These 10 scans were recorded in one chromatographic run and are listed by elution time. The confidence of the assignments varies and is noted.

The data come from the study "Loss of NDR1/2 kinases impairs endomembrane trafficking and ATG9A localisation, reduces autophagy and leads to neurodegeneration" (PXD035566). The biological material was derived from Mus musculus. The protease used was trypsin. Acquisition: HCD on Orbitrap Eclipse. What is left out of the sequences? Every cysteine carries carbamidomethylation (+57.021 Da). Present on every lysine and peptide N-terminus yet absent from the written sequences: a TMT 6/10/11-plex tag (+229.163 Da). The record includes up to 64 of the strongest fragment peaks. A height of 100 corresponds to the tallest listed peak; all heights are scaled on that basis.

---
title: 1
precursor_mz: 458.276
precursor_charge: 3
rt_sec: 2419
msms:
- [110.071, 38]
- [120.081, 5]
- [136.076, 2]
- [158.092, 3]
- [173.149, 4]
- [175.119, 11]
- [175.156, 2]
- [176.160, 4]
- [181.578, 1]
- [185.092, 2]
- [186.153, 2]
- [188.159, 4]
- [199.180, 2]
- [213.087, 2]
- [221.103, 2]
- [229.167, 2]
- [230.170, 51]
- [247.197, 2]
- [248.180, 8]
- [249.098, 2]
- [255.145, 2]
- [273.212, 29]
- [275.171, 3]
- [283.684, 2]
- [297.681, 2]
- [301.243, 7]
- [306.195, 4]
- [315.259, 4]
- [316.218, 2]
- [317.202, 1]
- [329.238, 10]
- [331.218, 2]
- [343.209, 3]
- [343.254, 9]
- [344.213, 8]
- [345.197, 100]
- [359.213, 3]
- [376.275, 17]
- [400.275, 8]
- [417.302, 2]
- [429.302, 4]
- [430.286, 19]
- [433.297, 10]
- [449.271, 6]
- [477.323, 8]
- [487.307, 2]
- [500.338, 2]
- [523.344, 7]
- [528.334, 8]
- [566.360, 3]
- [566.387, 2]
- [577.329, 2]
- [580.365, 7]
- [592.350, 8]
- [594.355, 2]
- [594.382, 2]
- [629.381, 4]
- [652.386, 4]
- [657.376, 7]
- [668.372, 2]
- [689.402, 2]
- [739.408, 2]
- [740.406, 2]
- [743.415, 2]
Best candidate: unknown

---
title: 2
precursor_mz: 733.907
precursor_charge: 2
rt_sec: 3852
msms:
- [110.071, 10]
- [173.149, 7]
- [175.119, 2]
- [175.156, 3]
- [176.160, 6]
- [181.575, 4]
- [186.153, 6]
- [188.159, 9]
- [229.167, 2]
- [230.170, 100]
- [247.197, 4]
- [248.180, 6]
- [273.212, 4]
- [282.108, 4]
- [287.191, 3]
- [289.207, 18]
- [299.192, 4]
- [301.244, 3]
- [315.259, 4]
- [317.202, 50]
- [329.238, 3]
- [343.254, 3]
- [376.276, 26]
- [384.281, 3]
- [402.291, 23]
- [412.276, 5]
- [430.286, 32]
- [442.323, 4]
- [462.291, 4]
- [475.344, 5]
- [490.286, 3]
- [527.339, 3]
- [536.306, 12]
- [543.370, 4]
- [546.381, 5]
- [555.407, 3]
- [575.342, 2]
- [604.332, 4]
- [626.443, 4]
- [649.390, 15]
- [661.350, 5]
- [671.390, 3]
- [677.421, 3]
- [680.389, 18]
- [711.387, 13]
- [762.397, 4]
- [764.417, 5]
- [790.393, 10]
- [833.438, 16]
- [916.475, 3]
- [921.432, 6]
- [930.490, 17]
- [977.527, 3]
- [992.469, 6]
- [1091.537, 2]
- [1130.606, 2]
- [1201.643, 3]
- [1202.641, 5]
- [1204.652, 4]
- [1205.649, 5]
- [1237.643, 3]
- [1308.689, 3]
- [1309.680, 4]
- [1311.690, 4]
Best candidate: PYGNEMAVK
Estimated confidence: 85%
Formula: C60[13C]8H109N13[15N]2O18S | Theoretical neutral mass: 1465.8005 Da | Residues the ladder does not order: P1-Y2, G3-N4
Interpreted peaks:
* 376.276 = y1
* 475.344 = y2
* 546.381 = y3
* 677.421 = y4
* 977.527 = y7
* 490.286 = b2
* 661.350 = b4
* 790.393 = b5
* 921.432 = b6
* 992.469 = b7
* 1091.537 = b8
* 462.291 = a2
* 762.397 = a5
* 230.170 = cleaved tag

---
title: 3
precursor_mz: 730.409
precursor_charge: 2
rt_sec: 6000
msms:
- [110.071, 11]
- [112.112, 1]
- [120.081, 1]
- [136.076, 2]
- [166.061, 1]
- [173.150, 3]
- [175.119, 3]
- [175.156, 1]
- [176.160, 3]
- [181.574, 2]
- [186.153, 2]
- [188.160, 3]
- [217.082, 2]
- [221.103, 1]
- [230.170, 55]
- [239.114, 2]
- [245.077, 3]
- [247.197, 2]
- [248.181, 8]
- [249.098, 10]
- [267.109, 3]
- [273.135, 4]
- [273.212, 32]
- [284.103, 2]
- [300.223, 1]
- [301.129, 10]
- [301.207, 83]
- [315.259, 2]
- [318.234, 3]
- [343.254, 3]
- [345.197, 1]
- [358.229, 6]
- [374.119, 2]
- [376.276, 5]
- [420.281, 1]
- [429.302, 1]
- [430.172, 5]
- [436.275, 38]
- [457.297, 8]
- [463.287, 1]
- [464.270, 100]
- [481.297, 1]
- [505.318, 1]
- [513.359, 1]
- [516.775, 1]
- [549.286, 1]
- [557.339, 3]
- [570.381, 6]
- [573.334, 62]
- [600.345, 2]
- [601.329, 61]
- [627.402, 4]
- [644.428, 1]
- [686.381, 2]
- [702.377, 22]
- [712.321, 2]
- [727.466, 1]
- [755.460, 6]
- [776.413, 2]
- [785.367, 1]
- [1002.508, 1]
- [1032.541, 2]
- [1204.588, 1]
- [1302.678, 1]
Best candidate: none found

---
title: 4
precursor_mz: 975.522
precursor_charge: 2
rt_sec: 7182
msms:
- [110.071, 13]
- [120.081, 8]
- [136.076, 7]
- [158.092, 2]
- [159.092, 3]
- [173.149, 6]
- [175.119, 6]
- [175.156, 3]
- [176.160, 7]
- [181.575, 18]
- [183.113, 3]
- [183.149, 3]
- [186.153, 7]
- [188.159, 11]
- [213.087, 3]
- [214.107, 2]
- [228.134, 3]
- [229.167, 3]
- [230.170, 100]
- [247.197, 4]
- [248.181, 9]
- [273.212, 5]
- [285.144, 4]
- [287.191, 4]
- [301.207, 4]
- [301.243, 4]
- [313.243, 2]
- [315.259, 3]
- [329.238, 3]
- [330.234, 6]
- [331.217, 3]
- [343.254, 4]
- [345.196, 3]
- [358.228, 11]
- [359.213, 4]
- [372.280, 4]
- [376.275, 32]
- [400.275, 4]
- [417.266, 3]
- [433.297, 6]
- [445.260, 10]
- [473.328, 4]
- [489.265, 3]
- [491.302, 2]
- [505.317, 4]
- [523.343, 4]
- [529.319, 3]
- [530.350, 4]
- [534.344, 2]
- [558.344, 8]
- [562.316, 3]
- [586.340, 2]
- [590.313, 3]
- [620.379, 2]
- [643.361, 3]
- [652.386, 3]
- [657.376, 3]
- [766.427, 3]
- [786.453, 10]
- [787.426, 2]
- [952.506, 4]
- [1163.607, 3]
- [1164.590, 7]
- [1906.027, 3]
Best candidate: QSIIN[Deamidated]PDWNFEK
Estimated confidence: 95%
Formula: C84[13C]8H138N18[15N]2O26 | Theoretical neutral mass: 1949.0300 Da | Residues the ladder does not order: I4-N5, P6-D7
Interpreted peaks:
* 376.275 = y1
* 505.317 = y2
* 652.386 = y3
* 766.427 = y4
* 952.506 = y5
* 1164.590 = y7
* 358.228 = b1
* 445.260 = b2
* 558.344 = b3
* 786.453 = b5
* 330.234 = a1
* 417.266 = a2
* 530.350 = a3
* 120.081 = immonium F
* 159.092 = immonium W
* 230.170 = cleaved tag

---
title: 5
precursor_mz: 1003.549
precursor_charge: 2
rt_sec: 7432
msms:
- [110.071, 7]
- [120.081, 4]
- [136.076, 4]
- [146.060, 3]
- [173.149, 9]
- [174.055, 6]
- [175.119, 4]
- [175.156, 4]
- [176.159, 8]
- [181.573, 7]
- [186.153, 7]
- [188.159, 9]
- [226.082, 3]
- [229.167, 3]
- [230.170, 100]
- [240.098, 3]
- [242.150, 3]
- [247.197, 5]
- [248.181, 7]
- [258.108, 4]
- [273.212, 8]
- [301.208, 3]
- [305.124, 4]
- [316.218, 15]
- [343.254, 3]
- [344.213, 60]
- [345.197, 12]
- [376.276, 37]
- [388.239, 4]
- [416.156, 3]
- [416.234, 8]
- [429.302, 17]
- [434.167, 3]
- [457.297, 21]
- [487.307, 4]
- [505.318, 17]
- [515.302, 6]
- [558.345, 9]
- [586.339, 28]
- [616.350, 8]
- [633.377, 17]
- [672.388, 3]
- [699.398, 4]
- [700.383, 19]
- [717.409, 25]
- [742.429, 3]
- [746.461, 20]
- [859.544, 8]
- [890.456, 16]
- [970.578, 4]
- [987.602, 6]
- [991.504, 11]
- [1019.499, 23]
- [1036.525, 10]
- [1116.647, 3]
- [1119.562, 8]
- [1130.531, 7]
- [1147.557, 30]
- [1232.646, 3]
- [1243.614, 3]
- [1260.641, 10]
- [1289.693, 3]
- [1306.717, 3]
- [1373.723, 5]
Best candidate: NLENW[Trp->Kynurenin]EQILQEK
Estimated confidence: 90%
Formula: C83[13C]8H146N20[15N]2O28 | Theoretical neutral mass: 2005.0886 Da | Residues the ladder does not order: none
Interpreted peaks:
* 376.276 = y1
* 505.318 = y2
* 633.377 = y3
* 746.461 = y4
* 859.544 = y5
* 987.602 = y6
* 1116.647 = y7
* 1306.717 = y8
* 344.213 = b1
* 457.297 = b2
* 586.339 = b3
* 700.383 = b4
* 890.456 = b5
* 1019.499 = b6
* 1147.557 = b7
* 1260.641 = b8
* 1373.723 = b9
* 487.307 = y2-H2O
* 616.350 = y3-NH3
* 970.578 = y6-NH3
* 1289.693 = y8-NH3
* 1130.531 = b7-NH3
* 1243.614 = b8-NH3
* 316.218 = a1
* 429.302 = a2
* 558.345 = a3
* 672.388 = a4
* 991.504 = a6
* 1119.562 = a7
* 1232.646 = a8
* 240.098 = int EQ-H2O
* 242.150 = int QI
* 258.108 = int EQ
* 305.124 = int NW[Trp->Kynurenin]
* 416.156 = int ENW[Trp->Kynurenin]-H2O
* 434.167 = int ENW[Trp->Kynurenin]
* 230.170 = cleaved tag

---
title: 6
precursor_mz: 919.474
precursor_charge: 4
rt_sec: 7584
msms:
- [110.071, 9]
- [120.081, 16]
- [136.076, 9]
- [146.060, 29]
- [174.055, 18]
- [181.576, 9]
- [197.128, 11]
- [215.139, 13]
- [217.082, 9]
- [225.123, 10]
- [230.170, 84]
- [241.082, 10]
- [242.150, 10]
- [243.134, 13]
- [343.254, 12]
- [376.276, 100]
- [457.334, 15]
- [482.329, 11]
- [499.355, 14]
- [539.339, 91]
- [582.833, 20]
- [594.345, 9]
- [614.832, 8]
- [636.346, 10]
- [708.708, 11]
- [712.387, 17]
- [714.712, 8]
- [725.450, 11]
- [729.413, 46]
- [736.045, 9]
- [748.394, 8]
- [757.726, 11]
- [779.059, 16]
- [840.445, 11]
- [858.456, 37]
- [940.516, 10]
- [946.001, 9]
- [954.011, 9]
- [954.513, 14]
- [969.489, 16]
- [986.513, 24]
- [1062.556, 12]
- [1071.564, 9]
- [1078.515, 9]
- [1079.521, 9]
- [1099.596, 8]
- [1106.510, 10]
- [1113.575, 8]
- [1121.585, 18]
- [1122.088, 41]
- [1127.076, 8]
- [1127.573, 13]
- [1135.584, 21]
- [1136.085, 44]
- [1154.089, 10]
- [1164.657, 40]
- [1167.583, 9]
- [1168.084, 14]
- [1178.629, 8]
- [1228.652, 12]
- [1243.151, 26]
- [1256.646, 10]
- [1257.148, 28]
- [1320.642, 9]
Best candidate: LRPEM[Oxidation]LQDLRENTEFSELELQEW[Trp->Kynurenin]YK
Estimated confidence: 40%
Interpreted peaks:
* 376.276 = y1
* 539.339 = y2
* 729.413 = y3
* 858.456 = y4
* 986.513 = y5
* 1099.596 = y6
* 343.254 = b1
* 499.355 = b2
* 725.450 = b4
* 1228.652 = b8
* 614.832 = b8++
* 1167.583 = b17++
* 712.387 = y3-NH3
* 840.445 = y4-H2O
* 969.489 = y5-NH3
* 482.329 = b2-NH3
* 1164.657 = b8-CH4SO
* 120.081 = immonium F
* 136.076 = immonium Y
* 230.170 = cleaved tag
* 1168.084 = b17++ isotope

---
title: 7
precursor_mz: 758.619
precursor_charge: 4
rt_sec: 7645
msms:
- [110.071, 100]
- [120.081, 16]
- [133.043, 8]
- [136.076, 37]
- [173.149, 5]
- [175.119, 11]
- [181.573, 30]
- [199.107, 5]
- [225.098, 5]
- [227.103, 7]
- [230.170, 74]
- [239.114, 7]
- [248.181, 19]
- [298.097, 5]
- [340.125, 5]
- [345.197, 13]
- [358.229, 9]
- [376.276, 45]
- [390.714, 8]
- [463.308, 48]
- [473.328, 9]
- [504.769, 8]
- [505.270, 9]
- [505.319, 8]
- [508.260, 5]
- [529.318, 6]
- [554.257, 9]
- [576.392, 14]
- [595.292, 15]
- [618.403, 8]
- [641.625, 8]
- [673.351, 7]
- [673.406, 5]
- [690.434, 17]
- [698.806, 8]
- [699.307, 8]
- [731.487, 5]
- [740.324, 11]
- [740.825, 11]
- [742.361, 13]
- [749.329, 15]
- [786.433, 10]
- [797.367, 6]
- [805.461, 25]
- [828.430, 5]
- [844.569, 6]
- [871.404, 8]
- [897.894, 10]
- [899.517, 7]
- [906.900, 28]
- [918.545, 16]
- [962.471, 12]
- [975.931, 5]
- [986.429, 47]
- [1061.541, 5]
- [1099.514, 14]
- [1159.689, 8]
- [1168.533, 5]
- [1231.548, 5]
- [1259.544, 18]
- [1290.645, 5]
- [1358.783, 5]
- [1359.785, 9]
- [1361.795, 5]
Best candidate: DYSFEDLCHTISDHYLDNLSK at M+1
Estimated confidence: 99%
Formula: C128[13C]8H202N30[15N]2O44S | Theoretical neutral mass: 3029.4482 Da | Residues the ladder does not order: I11-D13, H14-Y15
Interpreted peaks:
* 376.276 = y1
* 463.308 = y2
* 576.392 = y3
* 690.434 = y4
* 805.461 = y5
* 918.545 = y6
* 345.197 = b1
* 508.260 = b2
* 595.292 = b3
* 742.361 = b4
* 871.404 = b5
* 986.429 = b6
* 1099.514 = b7
* 1259.544 = b8
* 698.806 = b9++
* 749.329 = b10++
* 906.900 = b13++
* 673.406 = y4-NH3
* 740.324 = b10-H2O++
* 897.894 = b13-H2O++
* 1231.548 = a8
* 239.114 = int HT
* 298.097 = int CH
* 340.125 = int SDH
* 110.071 = immonium H
* 120.081 = immonium F
* 133.043 = immonium C(cam)
* 136.076 = immonium Y
* 230.170 = cleaved tag
* 699.307 = b9++ isotope
* 740.825 = b10-H2O++ isotope

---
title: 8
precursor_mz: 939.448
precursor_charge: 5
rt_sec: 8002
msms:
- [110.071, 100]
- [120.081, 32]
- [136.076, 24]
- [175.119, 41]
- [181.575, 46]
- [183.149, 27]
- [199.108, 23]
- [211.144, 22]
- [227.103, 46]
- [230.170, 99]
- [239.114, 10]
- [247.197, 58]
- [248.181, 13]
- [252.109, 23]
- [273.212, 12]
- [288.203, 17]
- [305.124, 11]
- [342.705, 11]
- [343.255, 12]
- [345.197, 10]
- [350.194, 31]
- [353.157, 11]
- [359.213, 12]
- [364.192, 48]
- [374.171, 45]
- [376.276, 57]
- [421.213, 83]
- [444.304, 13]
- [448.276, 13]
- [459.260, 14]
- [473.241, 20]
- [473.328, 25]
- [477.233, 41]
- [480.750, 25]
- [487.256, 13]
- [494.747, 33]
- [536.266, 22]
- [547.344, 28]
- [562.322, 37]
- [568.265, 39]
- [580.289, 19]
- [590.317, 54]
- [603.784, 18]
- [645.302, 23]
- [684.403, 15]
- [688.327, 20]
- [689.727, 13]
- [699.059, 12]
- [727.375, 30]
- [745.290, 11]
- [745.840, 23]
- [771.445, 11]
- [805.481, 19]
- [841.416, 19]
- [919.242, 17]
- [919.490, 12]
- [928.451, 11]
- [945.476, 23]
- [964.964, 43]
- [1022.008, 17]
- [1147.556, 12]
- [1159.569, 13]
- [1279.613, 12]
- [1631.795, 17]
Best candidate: SCIHNFM[Oxidation]ATPEFLINDYTHNIPLIDDTDVDENEERLR at M+1
Estimated confidence: 65%
Could also be: SCIHNFM[Oxidation]ATPEFLINDYTHN[Deamidated]IPLIDDTDVDENEERLR [20%]; SCIHNFM[Oxidation]ATPEFLIN[Deamidated]DYTHNIPLIDDTDVDENEERLR [5%]
The 1 Da shift has two readings: isotope or deamidation.
Interpreted peaks (first sequence):
* 175.119 = y1
* 288.203 = y2
* 444.304 = y3
* 945.476 = y7
* 473.241 = y7++
* 1159.569 = y9
* 580.289 = y9++
* 688.327 = y11++
* 745.840 = y12++
* 964.964 = y16++
* 477.233 = b2
* 590.317 = b3
* 727.375 = b4
* 364.192 = b4++
* 841.416 = b5
* 421.213 = b5++
* 494.747 = b6++
* 568.265 = b7++
* 603.784 = b8++
* 928.451 = y7-NH3
* 645.302 = b9-H2O++
* 562.322 = a3
* 183.149 = int IP-CO
* 199.108 = int TP
* 211.144 = int IP
* 227.103 = int PE
* 239.114 = int TH
* 252.109 = int HN
* 353.157 = int THN
* 374.171 = int PEF
* 487.256 = int PEFL
* 110.071 = immonium H
* 120.081 = immonium F
* 136.076 = immonium Y
* 230.170 = cleaved tag

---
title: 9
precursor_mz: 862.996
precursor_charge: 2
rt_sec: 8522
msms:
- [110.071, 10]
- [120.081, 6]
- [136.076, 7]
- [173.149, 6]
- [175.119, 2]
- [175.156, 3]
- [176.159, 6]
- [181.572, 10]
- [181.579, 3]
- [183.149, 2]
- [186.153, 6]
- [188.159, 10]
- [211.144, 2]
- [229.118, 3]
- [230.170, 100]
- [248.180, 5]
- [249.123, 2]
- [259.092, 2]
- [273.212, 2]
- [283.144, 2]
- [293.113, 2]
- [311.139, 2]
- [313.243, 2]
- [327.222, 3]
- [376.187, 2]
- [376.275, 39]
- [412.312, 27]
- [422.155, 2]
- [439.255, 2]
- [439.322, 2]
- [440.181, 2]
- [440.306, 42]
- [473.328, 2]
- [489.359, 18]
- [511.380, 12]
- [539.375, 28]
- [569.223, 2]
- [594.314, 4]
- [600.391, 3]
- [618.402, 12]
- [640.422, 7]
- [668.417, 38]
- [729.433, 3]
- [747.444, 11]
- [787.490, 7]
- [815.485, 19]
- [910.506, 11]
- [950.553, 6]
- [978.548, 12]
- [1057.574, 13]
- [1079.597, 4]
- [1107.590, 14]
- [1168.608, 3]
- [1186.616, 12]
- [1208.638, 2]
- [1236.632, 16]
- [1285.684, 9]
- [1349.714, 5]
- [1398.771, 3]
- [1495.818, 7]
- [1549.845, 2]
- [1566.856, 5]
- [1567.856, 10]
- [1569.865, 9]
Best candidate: PLVEFYEEIK
Estimated confidence: 99%
Formula: C77[13C]8H131N13[15N]2O22 | Theoretical neutral mass: 1723.9802 Da | Residues the ladder does not order: none
Interpreted peaks:
* 376.275 = y1
* 489.359 = y2
* 618.402 = y3
* 747.444 = y4
* 910.506 = y5
* 1057.574 = y6
* 1186.616 = y7
* 1285.684 = y8
* 1398.771 = y9
* 327.222 = b1
* 440.306 = b2
* 539.375 = b3
* 668.417 = b4
* 815.485 = b5
* 978.548 = b6
* 1107.590 = b7
* 1236.632 = b8
* 1349.714 = b9
* 600.391 = y3-H2O
* 729.433 = y4-H2O
* 1168.608 = y7-H2O
* 412.312 = a2
* 511.380 = a3
* 640.422 = a4
* 787.490 = a5
* 950.553 = a6
* 1079.597 = a7
* 1208.638 = a8
* 229.118 = int VE
* 259.092 = int EE
* 283.144 = int FY-CO
* 293.113 = int YE
* 311.139 = int FY
* 376.187 = int VEF
* 422.155 = int YEE
* 440.181 = int EFY
* 569.223 = int EFYE
* 120.081 = immonium F
* 136.076 = immonium Y
* 230.170 = cleaved tag

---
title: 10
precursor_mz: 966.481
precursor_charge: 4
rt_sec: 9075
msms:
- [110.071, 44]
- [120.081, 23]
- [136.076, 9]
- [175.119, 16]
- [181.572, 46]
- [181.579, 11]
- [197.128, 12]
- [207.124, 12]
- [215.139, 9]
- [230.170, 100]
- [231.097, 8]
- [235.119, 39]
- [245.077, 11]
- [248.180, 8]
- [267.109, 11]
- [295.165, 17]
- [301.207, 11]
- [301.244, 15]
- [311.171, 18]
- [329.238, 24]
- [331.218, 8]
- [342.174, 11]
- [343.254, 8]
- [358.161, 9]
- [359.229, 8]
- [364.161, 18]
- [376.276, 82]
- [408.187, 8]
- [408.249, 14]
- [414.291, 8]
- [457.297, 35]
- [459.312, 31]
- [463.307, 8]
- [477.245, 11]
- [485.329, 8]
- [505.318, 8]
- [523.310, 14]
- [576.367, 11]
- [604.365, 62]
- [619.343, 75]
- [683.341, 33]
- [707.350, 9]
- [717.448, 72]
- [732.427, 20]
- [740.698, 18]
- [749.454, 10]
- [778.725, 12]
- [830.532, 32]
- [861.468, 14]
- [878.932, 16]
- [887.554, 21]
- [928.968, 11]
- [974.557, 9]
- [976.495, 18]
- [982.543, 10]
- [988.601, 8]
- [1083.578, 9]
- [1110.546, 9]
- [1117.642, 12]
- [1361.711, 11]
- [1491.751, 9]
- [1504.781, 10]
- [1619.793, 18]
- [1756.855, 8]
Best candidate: VQFILGTEEDEEHVPHELFTELDEICM[Oxidation]K at M+1
Estimated confidence: 99%
Formula: C165[13C]8H267N37[15N]2O56S2 | Theoretical neutral mass: 3860.8894 Da | Residues the ladder does not order: E9-D10, V14-I25
Interpreted peaks:
* 376.276 = y1
* 523.310 = y2
* 683.341 = y3
* 342.174 = y3++
* 329.238 = b1
* 457.297 = b2
* 604.365 = b3
* 717.448 = b4
* 830.532 = b5
* 887.554 = b6
* 988.601 = b7
* 1117.642 = b8
* 1361.711 = b10
* 1619.793 = b12
* 1756.855 = b13
* 878.932 = b13++
* 459.312 = y2-CH4SO
* 619.343 = y3-CH4SO
* 732.427 = y4-CH4SO
* 861.468 = y5-CH4SO
* 976.495 = y6-CH4SO
* 301.244 = a1
* 576.367 = a3
* 197.128 = int VP
* 207.124 = int PH-CO
* 231.097 = int TE
* 235.119 = int PH
* 245.077 = int ED
* 267.109 = int EH
* 358.161 = int ELD
* 364.161 = int PHE
* 477.245 = int PHEL
* 110.071 = immonium H
* 120.081 = immonium F
* 230.170 = cleaved tag